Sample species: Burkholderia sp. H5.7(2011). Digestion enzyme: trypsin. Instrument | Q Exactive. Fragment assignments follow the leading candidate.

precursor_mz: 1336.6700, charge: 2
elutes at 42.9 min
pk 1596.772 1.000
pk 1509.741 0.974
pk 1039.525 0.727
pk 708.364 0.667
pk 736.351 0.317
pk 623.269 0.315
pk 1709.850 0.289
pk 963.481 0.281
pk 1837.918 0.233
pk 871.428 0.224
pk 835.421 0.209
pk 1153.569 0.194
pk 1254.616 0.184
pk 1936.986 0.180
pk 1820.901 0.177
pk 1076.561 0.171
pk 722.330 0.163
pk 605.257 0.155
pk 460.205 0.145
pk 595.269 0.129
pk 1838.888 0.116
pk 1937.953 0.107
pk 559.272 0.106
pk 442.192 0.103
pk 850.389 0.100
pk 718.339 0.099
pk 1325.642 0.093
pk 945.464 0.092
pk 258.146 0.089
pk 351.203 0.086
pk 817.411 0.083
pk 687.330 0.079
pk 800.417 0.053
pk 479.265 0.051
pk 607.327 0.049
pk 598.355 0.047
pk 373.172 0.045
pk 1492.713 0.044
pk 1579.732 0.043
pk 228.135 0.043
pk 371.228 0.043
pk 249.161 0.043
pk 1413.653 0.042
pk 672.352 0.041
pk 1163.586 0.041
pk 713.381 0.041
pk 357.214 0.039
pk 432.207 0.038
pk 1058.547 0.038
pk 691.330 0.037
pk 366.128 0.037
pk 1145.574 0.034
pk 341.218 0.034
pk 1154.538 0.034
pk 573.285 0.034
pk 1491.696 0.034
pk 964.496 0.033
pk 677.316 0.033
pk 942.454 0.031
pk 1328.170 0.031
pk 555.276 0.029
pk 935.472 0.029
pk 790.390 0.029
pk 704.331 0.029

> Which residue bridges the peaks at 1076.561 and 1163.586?
Spacing 87.025 -> serine (S), residue mass 87.032.

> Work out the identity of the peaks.
ion	m/z
y15	1596.772
y14	1509.741
y9	1039.525
y6	708.364
b7	736.351
b6	623.269
y16	1709.850
b9	963.481
y17	1837.918
y7	871.428
b8	835.421
y10	1153.569
y11	1254.616
y18	1936.986
y17-NH3	1820.901
b10	1076.561
b6-H2O	605.257
a6	595.269
b7-H2O	718.339
y12	1325.642
b9-H2O	945.464
int. SGI	258.146
y3	351.203
b8-H2O	817.411
y4	479.265
y5	607.327
int. DSGI	373.172
y14-NH3	1492.713
y15-NH3	1579.732
int. VQ	228.135
a2	249.161
b11	1163.586
int. SGIV	357.214
b10-H2O	1058.547
int. YSD	366.128
b11-H2O	1145.574
int. IVQ	341.218
prec-NH3(2+)	1328.170

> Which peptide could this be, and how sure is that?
{"IYSDSGIVQISPSATNPAYTQQGFK": 0.99}

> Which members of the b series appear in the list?
b6, b7, b8, b9, b10 and b11.